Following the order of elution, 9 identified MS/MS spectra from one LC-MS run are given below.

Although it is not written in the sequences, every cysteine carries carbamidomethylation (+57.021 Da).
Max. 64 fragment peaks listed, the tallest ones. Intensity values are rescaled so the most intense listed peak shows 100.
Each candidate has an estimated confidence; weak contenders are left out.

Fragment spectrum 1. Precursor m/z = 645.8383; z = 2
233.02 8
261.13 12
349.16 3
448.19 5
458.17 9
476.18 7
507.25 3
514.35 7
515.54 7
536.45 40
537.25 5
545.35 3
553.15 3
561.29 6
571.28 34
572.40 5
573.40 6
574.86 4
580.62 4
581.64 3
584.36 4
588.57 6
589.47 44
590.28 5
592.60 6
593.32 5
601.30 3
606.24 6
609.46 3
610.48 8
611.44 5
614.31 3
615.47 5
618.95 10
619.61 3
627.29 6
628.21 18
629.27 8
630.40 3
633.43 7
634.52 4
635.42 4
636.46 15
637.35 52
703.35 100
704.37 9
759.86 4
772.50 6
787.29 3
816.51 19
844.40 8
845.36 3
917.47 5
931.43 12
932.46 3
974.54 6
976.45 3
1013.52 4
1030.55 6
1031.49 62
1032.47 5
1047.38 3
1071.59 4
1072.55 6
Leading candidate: FLVSGSADPELR
Certainty: 99%
Could also be: none close
Modified residues: none
Share of listed intensity explained: 13%
Explained peaks: 514.35 = y(4) | 629.27 = y(5) | 787.29 = y(7) | 844.40 = y(8) | 931.43 = y(9) | 1030.55 = y(10) | 261.13 = b(2) | 1013.52 = y(10)-NH3 | 233.02 = a(2) | 476.18 = a(5) | 630.40 = y(5) 13C | 845.36 = y(8) 13C | 932.46 = y(9) 13C

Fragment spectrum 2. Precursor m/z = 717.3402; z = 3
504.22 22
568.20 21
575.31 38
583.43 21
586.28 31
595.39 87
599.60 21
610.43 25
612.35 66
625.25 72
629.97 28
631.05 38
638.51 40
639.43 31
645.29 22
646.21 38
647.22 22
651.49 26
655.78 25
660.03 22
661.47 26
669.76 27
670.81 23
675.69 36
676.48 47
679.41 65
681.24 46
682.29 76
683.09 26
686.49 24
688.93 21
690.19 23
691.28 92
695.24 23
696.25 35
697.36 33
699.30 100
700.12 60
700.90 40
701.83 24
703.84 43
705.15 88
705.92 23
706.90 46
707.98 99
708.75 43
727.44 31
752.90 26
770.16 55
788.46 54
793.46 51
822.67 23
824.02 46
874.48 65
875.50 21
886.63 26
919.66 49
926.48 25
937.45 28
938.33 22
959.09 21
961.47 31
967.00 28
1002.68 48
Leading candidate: ANCIDSTQAPEAVFAAEVEK
Certainty: 90%
Could also be: none close
Modified residues: only the fixed ones
Share of listed intensity explained: 24%
Explained peaks: 504.22 = y(4) | 575.31 = y(5) | 646.21 = y(6) | 793.46 = y(7) | 595.39 = y(11)²⁺ | 631.05 = y(12)²⁺ | 695.24 = y(13)²⁺ | 961.47 = b(9) | 629.97 = b(12)²⁺ | 679.41 = b(13)²⁺ | 752.90 = b(14)²⁺ | 788.46 = b(15)²⁺ | 824.02 = b(16)²⁺ | 1002.68 = b(19)²⁺

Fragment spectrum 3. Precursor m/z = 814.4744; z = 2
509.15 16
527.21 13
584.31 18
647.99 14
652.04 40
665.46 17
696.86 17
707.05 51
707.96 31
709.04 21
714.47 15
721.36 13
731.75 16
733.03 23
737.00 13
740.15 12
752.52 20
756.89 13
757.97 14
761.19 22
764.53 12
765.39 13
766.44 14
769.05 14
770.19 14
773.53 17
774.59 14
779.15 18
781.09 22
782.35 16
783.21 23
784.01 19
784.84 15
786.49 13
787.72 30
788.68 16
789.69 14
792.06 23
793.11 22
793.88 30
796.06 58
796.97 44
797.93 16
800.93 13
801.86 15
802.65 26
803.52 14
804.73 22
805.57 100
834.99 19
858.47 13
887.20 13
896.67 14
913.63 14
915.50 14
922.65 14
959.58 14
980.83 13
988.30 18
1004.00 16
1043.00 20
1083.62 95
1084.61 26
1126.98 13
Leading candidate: VSLSGTPAGPLVALAFK
Certainty: 90%
Could also be: none close
Modified residues: none
Share of listed intensity explained: 19%
Explained peaks: 858.47 = y(8) | 915.50 = y(9) | 1083.62 = y(11) | 527.21 = b(6)-H2O | 805.57 = prec-H2O²⁺ | 1084.61 = y(11) 13C

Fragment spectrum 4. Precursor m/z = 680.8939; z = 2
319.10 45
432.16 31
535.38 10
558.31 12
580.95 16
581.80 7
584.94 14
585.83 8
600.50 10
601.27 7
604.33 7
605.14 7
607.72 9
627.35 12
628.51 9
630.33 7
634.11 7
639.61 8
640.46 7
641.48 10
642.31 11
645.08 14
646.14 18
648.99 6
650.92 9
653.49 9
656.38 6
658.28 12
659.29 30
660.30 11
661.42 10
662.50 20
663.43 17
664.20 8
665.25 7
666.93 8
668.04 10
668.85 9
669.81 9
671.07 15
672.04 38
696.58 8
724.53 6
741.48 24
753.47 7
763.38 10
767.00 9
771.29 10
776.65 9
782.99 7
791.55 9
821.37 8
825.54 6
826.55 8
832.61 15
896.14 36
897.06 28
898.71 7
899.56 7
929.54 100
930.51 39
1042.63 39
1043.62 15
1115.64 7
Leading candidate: NGFLPALLSLSTK
Certainty: 90%
Could also be: none close
Modified residues: none
Share of listed intensity explained: 37%
Explained peaks: 535.38 = y(5) | 832.61 = y(8) | 929.54 = y(9) | 1042.63 = y(10) | 319.10 = b(3) | 432.16 = b(4) | 826.55 = b(8) | 630.33 = y(6)-H2O | 672.04 = prec-H2O²⁺ | 930.51 = y(9) 13C | 1043.62 = y(10) 13C

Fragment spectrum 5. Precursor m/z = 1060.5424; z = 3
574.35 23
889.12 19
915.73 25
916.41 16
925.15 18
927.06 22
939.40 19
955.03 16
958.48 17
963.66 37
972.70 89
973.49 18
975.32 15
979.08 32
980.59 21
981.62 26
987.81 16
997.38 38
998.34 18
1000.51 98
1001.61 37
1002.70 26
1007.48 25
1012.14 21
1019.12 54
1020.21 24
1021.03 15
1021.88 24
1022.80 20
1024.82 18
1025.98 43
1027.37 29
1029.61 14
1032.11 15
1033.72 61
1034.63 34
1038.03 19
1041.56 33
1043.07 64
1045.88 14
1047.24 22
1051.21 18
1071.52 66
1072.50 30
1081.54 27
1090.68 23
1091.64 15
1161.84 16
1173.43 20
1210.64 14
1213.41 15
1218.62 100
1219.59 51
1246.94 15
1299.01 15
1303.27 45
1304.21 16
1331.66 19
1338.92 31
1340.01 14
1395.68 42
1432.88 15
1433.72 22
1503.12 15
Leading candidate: VETQINAQLTDSYNGLTIFAPTDAAIDGLK
Certainty: 90%
Could also be: none close
Modified residues: none
Share of listed intensity explained: 39%
Explained peaks: 1000.51 = y(10) | 1071.52 = y(11) | 1218.62 = y(12) | 1331.66 = y(13) | 1432.88 = y(14) | 1041.56 = y(20)²⁺ | 997.38 = b(9) | 1213.41 = b(11) | 925.15 = b(17)²⁺ | 981.62 = b(18)²⁺ | 1090.68 = b(20)²⁺ | 1246.94 = b(23)²⁺ | 972.70 = b(18)-H2O²⁺ | 1081.54 = b(10)-NH3 or b(20)-H2O²⁺ | 998.34 = b(9) 13C | 1001.61 = y(10) 13C | 1072.50 = y(11) 13C | 1219.59 = y(12) 13C

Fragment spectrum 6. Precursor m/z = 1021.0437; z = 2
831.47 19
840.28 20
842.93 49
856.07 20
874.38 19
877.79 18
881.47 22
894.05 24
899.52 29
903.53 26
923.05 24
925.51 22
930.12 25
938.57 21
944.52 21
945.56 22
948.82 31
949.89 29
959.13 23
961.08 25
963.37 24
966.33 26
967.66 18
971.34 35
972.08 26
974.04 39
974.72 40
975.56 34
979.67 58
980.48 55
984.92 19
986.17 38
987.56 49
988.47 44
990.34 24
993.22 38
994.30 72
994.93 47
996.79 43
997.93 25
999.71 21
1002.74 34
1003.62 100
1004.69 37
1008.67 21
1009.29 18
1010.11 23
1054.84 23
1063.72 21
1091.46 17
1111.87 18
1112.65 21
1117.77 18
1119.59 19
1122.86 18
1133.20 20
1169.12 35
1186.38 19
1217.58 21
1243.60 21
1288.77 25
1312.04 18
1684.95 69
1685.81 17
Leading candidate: DKIPAEVATEIETAVADLR
Certainty: 90%
Could also be: none close
Modified residues: none
Share of listed intensity explained: 16%
Explained peaks: 874.38 = y(8) | 987.56 = y(9) | 1217.58 = y(11) | 1288.77 = y(12) | 1684.95 = y(16) | 842.93 = y(16)²⁺ | 899.52 = y(17)²⁺ | 925.51 = b(9) | 1685.81 = y(16) 13C

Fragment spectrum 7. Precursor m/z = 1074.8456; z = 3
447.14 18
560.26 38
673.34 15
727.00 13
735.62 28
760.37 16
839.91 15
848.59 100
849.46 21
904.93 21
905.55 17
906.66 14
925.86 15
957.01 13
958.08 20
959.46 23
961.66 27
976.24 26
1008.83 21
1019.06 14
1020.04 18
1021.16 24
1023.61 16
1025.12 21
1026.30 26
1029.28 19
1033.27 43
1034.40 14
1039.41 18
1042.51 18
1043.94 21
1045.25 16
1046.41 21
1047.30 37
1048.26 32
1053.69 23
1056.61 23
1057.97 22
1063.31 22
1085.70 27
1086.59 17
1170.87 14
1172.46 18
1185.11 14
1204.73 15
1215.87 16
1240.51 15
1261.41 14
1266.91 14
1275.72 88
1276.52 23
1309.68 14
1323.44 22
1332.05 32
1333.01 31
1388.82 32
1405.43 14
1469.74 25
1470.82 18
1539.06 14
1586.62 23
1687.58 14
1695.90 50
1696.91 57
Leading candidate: LPFTAESDFYSQEATSENFVSQAILGNTR
Certainty: 90%
Could also be: none close
Modified residues: none
Share of listed intensity explained: 20%
Explained peaks: 447.14 = y(4) | 560.26 = y(5) | 673.34 = y(6) | 959.46 = y(9) | 1586.62 = b(14) | 1687.58 = b(15) | 1275.72 = b(23)²⁺ | 1332.05 = b(24)²⁺ | 1388.82 = b(25)²⁺ | 1240.51 = b(11)-H2O or b(22)²⁺

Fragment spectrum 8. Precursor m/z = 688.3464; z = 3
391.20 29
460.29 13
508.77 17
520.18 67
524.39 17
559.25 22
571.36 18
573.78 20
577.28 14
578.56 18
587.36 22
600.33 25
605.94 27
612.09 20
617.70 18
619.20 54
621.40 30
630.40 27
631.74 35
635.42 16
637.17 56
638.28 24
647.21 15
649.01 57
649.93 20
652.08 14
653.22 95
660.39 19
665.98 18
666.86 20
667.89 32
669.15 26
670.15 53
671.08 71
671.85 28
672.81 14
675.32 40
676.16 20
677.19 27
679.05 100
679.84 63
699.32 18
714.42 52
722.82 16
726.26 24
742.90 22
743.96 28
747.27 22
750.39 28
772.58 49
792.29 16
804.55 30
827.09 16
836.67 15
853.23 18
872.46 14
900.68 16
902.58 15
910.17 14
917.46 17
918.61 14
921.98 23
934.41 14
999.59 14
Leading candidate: GYDQLLNLVLDEAVESER
Certainty: 99%
Could also be: none close
Modified residues: none
Share of listed intensity explained: 24%
Explained peaks: 391.20 = y(3) | 520.18 = y(4) | 619.20 = y(5) | 934.41 = y(8) | 524.39 = y(9)²⁺ | 573.78 = y(10)²⁺ | 630.40 = y(11)²⁺ | 743.96 = y(13)²⁺ | 921.98 = y(16)²⁺ | 577.28 = b(5) | 804.55 = b(7) | 917.46 = b(8) | 508.77 = b(9)²⁺ | 722.82 = b(13)²⁺ | 772.58 = b(14)²⁺ | 559.25 = b(5)-H2O

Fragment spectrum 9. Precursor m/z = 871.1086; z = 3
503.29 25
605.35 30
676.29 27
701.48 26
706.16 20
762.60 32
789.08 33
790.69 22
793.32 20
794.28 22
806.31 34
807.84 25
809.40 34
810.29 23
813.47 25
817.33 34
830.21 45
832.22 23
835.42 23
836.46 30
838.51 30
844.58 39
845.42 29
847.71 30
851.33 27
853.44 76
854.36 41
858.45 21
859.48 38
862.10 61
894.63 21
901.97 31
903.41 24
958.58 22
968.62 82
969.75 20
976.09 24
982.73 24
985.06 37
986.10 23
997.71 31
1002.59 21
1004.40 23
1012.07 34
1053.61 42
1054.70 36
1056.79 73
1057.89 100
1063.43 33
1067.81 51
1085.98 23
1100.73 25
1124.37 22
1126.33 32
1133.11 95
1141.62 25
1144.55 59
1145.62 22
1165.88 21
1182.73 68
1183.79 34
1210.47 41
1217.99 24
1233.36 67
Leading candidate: TLNLAQQDFLGEAFCNLSEIVTK
Certainty: 99%
Could also be: none close
Modified residues: only the fixed ones
Share of listed intensity explained: 28%
Explained peaks: 676.29 = y(6) | 903.41 = y(8) | 1063.43 = y(9) | 1210.47 = y(10) | 706.16 = y(12)²⁺ | 790.69 = y(14)²⁺ | 1085.98 = y(19)²⁺ | 1144.55 = b(10) | 701.48 = b(13)²⁺ | 968.62 = b(17)²⁺ | 1012.07 = b(18)²⁺ | 1133.11 = b(20)²⁺ | 1182.73 = b(21)²⁺ | 1233.36 = b(22)²⁺ | 1145.62 = b(10) 13C

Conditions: Digestion: trypsin. Fragmentation = CID. Fragments were measured at unit resolution, so match them within 0.5 m/z.